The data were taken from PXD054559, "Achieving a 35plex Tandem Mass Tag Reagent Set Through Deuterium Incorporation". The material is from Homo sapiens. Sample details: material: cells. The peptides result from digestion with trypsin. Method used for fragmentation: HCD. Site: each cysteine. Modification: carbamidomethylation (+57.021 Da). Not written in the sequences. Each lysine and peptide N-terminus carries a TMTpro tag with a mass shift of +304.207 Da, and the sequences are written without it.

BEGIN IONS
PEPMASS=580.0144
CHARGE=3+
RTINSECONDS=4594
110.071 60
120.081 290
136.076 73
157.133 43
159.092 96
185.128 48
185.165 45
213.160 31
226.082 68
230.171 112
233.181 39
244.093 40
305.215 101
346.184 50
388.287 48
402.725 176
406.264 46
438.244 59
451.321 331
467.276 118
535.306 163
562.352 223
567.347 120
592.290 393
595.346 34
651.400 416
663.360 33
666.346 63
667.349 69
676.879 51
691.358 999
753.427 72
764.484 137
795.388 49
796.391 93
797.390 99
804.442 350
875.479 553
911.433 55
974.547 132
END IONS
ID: DGDVLAVIAEK - 0.99
Elemental formula: C65[13C]14H134N14[15N]4O24 | Calculated monoisotopic mass: 1737.0169 Da | Precursor error: +2.5 ppm | Cleavages seen: 7 of 10 | Protein's organism: Homo sapiens | Precursor neutral mass: 1737.021 Da | Order not fixed by the main ion series: D1-D3, A9-E10
Marked peaks: {"int. LA-CO": 157.13, "int. LA": 185.13, "int. VL-CO": 185.17, "int. VL": 213.16, "intact tag": 305.22, "y1+": 451.32, "y2-H2O+": 562.35, "b3+": 592.29, "y3+": 651.40, "a4+": 663.36, "b4+": 691.36, "y4+": 764.48, "b5+": 804.44, "b6+": 875.48, "b7+": 974.55}